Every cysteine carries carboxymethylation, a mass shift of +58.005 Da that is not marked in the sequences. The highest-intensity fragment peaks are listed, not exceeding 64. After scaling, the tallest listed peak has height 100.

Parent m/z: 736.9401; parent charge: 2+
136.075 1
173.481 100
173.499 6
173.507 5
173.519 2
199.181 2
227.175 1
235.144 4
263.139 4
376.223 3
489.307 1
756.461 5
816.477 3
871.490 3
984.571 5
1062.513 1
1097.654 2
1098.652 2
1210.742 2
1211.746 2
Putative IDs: {"YVIILDPAISIQK": "90%"}
Mods: none; Calculated monoisotopic mass: 1471.8650 Da; Share of listed intensity explained: 23%; Bonds covered: 5 of 12; Observed mass: 1471.866 Da; Residues the ladder does not order: Y1-V2, P7-K13
Marked peaks: y7 = 756.461; y8 = 871.490; y9 = 984.571; y10 = 1097.654; y11 = 1210.742; b2 = 263.139; b3 = 376.223; b4 = 489.307; a2 = 235.144; immonium Y = 136.075; y10 13C = 1098.652; y11 13C = 1211.746

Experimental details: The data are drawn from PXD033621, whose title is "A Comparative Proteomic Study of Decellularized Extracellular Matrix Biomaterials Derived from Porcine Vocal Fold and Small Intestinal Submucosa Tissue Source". Sample from Sus scrofa. Experimental condition: material: small intestinal submucosa; treatment: decellularized (commercial). The enzyme used for digestion was trypsin. The experiment used Orbitrap Fusion as its mass spectrometer.